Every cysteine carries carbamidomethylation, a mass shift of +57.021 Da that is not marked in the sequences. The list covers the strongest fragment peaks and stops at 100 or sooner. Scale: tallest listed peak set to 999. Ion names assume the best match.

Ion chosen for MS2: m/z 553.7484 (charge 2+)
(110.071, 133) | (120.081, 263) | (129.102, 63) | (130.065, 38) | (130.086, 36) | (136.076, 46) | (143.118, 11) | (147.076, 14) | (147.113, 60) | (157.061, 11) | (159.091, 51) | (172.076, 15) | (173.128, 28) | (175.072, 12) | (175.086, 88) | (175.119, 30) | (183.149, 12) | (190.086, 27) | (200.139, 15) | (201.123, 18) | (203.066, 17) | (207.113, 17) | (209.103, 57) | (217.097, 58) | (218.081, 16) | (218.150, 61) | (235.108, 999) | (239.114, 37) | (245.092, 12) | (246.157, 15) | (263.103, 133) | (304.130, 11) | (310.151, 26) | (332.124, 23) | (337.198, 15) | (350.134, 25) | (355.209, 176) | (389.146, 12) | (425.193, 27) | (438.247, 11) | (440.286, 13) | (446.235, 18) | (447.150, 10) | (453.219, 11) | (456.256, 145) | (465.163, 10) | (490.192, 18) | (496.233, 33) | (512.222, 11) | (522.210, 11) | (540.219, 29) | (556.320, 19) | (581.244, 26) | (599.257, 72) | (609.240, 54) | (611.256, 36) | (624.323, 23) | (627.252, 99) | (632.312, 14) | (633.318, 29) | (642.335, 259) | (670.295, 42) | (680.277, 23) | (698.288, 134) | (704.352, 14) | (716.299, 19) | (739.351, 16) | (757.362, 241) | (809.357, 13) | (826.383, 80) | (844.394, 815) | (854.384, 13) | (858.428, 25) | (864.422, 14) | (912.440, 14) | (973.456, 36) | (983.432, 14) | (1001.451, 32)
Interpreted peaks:
147.113: y1+
218.150: y2+
355.209: y3+
456.256: y4+
642.335: y5+
757.362: y6+
844.394: y7+
496.233: y8++
263.103: b2+
350.134: b3+
465.163: b4+
129.102: y1-H2O+
130.086: y1-NH3+
200.139: y2-H2O+
201.123: y2-NH3+
337.198: y3-H2O+
438.247: y4-H2O+
624.323: y5-H2O+
739.351: y6-H2O+
826.383: y7-H2O+
973.456: y8-H2O+
245.092: b2-H2O+
332.124: b3-H2O+
447.150: b4-H2O+
235.108: a2+
175.072: int. SD-CO
203.066: int. SD
209.103: int. HA
239.114: int. TH
310.151: int. THA
389.146: int. SDW
425.193: int. WTH
490.192: int. SDWT
540.219: int. DWTH
110.071: Imm-H
120.081: Imm-F
159.091: Imm-W
Top hit: DFSDWTHAK
Posterior probability: 99%
Not ruled out: none found
PTMs: none | Chemical formula: C50H67N13O16 | Precursor mass error: -0.6 ppm | Bond coverage: 8 of 8 | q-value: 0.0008 | Precursor neutral mass: 1105.482 Da | Residues the ladder does not order: none

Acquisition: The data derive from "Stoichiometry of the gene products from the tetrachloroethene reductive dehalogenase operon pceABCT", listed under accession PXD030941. Proteolytic enzyme: trypsin. Instrument | Orbitrap Exploris 480.